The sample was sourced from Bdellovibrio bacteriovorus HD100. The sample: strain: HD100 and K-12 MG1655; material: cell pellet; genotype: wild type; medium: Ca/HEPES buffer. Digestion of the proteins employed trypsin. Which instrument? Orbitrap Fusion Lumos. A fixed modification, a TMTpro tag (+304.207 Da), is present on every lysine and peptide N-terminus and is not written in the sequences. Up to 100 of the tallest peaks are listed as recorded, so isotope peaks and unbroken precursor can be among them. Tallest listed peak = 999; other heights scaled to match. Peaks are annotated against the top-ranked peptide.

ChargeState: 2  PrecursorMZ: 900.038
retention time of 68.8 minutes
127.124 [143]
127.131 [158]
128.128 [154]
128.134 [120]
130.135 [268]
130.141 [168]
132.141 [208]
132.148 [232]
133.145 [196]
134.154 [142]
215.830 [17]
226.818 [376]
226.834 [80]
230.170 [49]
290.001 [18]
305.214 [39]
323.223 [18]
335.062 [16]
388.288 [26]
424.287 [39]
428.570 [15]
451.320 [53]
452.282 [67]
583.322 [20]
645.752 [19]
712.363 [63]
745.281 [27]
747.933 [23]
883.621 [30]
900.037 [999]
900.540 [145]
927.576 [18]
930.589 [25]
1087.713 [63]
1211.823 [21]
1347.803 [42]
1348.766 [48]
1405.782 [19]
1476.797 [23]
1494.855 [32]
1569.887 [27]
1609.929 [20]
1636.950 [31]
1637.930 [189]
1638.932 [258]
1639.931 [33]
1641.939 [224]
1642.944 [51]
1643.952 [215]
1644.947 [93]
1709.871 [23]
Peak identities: y1 = 451.320 | y2 = 883.621 | y4 = 1087.713 | y6 = 1347.803 | b1 = 452.282 | b2 = 583.322 | b3 = 712.363 | b6 = 1348.766 | a1 = 424.287 | parent^2 = 900.037 | intact tag = 305.214 | tag reporter = 127.124 | tag reporter = 127.131 | tag reporter = 128.128 | tag reporter = 128.134 | tag reporter = 130.135 | tag reporter = 130.141 | tag reporter = 132.141 | tag reporter = 132.148 | tag reporter = 133.145 | tag reporter = 134.154 | parent^2 isotope = 900.540
Candidate peptides:
* FMEGFKK | 98%
Elemental formula: C66[13C]21H138N12[15N]6O19S; Backbone bonds with an ion: 5 of 6; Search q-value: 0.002; From protein: Small ribosomal subunit protein bS6 (rpsF, Q6MRP3); Species: Bdellovibrio bacteriovorus; Observed mass: 1798.061 Da; Order not fixed by the main ion series: G4-F5